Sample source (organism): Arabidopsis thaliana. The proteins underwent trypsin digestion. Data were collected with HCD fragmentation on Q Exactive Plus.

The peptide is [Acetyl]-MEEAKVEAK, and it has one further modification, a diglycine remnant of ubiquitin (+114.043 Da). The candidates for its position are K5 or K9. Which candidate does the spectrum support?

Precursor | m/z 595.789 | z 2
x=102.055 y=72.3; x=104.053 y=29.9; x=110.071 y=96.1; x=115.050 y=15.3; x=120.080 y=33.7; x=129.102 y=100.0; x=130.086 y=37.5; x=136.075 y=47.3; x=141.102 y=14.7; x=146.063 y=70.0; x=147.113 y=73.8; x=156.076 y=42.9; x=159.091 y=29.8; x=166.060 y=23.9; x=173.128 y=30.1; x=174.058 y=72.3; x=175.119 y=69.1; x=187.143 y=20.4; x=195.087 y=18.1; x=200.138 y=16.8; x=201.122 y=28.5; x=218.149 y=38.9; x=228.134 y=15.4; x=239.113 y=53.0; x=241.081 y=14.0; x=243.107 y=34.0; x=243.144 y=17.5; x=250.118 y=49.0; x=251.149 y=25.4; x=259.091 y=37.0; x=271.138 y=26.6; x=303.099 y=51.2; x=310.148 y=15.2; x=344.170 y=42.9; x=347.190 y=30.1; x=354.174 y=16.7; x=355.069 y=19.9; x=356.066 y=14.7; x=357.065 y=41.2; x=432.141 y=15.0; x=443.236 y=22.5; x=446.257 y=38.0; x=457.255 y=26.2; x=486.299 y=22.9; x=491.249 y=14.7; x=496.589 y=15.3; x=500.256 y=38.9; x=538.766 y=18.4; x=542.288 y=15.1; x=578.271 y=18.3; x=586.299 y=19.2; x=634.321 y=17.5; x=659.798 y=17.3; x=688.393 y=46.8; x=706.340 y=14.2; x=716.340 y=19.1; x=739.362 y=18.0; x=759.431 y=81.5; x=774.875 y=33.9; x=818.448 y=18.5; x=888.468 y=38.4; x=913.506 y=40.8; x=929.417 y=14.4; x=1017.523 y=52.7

Agreement with y1 at 147.113, y2 at 218.149 and y4 at 446.257 is found for K5 but not for K9. [Acetyl]-MEEAK[GG]VEAK, modified at K5.

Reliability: high, 99%
Matched peaks:
m/z 102.055: immonium E
m/z 104.053: immonium M
m/z 129.102: y1-H2O
m/z 130.086: y1-NH3
m/z 146.063: a1
m/z 147.113: y1
m/z 174.058: b1
m/z 200.138: y2-H2O
m/z 201.122: y2-NH3
m/z 218.149: y2
m/z 303.099: b2
m/z 347.190: y3
m/z 432.141: b3
m/z 446.257: y4
m/z 500.256: y8-H2O(2+)
m/z 542.288: int(EAK[GG]V)
m/z 688.393: y5
m/z 759.431: y6
m/z 888.468: y7
m/z 1017.523: y8